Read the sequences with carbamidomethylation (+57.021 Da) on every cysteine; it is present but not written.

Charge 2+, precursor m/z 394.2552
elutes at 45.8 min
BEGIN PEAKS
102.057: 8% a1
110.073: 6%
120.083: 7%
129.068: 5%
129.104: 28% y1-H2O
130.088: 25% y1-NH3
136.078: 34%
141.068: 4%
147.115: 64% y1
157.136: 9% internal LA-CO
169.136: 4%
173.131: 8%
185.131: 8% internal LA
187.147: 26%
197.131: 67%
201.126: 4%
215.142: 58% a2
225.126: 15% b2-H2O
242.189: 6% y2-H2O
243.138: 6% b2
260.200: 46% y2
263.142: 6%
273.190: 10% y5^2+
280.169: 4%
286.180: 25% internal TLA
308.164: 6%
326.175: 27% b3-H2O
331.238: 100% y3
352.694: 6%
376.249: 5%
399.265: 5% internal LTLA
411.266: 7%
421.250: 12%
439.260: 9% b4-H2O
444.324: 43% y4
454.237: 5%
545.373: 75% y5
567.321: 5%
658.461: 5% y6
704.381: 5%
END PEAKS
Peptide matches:
- ELTLALK [near certain, 99%]
Mods: none
Chemical formula: C36H66N8O11
Theoretical neutral mass: 786.4851 Da
Precursor mass error: +13.6 ppm
Share of listed intensity explained: 72%
Taxon: Carnobacterium divergens

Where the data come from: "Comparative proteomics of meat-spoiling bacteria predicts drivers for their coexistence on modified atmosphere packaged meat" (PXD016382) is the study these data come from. Experimental condition: material: bacterial cells; medium: meat simulation medium; time: exponential growth phase. The digest was prepared with trypsin. Mass spectrometer: Q Exactive HF-X. Fragmentation method: HCD.